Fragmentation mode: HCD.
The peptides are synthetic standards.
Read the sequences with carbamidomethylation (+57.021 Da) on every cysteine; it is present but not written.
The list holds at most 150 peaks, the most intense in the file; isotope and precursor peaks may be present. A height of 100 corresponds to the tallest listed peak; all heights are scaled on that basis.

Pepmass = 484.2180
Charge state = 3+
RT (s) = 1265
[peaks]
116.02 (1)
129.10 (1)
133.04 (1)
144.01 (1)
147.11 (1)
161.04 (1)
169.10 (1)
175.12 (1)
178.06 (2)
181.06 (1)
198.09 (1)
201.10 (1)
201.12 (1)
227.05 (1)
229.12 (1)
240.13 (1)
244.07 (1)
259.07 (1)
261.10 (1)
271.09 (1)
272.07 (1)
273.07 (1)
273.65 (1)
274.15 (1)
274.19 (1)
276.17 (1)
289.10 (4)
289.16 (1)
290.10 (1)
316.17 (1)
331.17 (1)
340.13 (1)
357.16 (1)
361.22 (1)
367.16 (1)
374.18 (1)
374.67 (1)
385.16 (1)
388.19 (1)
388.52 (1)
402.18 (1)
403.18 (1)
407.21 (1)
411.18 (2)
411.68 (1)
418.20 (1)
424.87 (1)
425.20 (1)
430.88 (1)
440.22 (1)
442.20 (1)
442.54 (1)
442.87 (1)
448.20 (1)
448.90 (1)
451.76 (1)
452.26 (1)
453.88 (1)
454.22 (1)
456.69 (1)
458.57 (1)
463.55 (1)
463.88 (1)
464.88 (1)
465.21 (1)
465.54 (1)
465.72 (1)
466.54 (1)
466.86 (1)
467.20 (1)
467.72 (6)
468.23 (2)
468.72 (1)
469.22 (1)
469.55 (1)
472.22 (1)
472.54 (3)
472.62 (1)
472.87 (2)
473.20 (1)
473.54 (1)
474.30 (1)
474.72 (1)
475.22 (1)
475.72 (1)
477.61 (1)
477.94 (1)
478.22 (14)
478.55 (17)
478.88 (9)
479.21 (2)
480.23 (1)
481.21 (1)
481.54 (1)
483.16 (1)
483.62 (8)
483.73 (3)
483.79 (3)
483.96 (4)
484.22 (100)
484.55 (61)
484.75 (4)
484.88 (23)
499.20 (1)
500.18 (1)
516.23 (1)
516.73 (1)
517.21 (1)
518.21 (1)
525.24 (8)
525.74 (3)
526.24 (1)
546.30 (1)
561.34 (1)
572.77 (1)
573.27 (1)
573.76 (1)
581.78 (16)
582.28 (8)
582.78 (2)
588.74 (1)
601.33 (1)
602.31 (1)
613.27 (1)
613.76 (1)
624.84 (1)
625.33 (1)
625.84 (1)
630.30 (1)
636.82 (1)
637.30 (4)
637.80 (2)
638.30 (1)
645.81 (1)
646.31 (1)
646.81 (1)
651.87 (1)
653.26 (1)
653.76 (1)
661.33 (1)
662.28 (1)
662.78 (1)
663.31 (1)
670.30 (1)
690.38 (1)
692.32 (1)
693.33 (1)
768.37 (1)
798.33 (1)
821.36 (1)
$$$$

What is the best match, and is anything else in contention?
CQIDICDKENR [99%]

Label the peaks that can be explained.
y1+ (175.12), y3+ (418.20), y4+ (546.30), y4++ (273.65), y5+ (661.33), y5++ (331.17), y6+ (821.36), y6++ (411.18), y7++ (467.72), y8++ (525.24), y9++ (581.78), y9+++ (388.19), y10++ (645.81), y10+++ (430.88), b2+ (289.10), b3+ (402.18), b4+ (517.21), b5+ (630.30), y8-H2O++ (516.23), y8-NH3++ (516.73), y9-H2O++ (572.77), y10-NH3++ (637.30), b2-H2O+ (271.09), b2-NH3+ (272.07), b3-NH3+ (385.16), b4-H2O+ (499.20), b4-NH3+ (500.18), b5-NH3+ (613.27), a1+ (133.04), a2+ (261.10), a3+ (374.18), p-H2O+++ (478.22), p-NH3+++ (478.55), p+++ (484.22), int ID-CO (201.12), int ID (229.12), b2-NH3+ isotope (273.07), y4++ isotope (274.15), b2+ isotope (290.10), y9+++ isotope (388.52), b3+ isotope (403.18), y6++ isotope (411.68), y7++ isotope (468.23), y7++ 2nd isotope (468.72), p-NH3+++ isotope (478.88), p-NH3+++ 2nd isotope (479.21), p+++ isotope (484.55), p+++ 2nd isotope (484.88), b4+ isotope (518.21), y8++ isotope (525.74), y8++ 2nd isotope (526.24), y9-H2O++ isotope (573.27), y9++ isotope (582.28), y9++ 2nd isotope (582.78), y10-NH3++ isotope (637.80), y10-NH3++ 2nd isotope (638.30), y10++ isotope (646.31), y10++ 2nd isotope (646.81)